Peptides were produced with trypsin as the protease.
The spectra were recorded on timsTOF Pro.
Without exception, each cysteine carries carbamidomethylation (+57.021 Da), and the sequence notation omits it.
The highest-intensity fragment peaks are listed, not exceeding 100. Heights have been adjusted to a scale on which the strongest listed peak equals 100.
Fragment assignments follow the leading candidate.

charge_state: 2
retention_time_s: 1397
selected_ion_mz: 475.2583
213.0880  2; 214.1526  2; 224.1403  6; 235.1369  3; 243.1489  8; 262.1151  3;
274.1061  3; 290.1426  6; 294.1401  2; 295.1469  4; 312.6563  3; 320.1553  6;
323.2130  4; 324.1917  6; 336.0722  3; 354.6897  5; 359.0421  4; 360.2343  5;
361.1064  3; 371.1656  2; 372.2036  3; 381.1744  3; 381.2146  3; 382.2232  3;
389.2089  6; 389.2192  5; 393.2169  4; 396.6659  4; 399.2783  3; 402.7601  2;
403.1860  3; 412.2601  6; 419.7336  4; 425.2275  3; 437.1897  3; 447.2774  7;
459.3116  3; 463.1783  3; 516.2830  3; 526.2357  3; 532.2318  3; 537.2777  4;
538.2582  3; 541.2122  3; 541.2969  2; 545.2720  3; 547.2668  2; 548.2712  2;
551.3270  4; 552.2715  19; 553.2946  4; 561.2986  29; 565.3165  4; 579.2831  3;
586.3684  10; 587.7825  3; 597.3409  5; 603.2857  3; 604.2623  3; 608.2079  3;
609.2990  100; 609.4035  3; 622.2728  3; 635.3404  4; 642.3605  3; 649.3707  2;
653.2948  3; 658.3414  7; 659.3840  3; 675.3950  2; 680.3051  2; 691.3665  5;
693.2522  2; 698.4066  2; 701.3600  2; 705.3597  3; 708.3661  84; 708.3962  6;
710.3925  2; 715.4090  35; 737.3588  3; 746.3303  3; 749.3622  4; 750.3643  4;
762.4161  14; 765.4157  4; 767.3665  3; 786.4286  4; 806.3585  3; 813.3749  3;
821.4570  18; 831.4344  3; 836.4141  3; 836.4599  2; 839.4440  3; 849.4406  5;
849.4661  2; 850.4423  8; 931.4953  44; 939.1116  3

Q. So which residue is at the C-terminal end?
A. That is arginine (R).

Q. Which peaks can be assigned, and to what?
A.
y2+	290.1426
y3+	389.2192
y4+	552.2715
y5+	609.2990
y6+	708.3661
y6++	354.6897
y7+	821.4570
b5+	561.2986
b2-H2O+	224.1403
b3-H2O+	323.2130
b3-NH3+	324.1917
b4-NH3+	381.2146
b6-H2O+	642.3605
a2+	214.1526

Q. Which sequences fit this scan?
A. QLVGYVDR
How sure: 99%

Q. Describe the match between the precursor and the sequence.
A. Error -0.9 ppm vs. calculated m/z 475.2587.

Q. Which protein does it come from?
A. Transporter, sodium/bile acid symporter family (CCNA_01729, A0A0H3C8P0), residues 207 to 214.

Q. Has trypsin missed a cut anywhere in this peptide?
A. None were missed.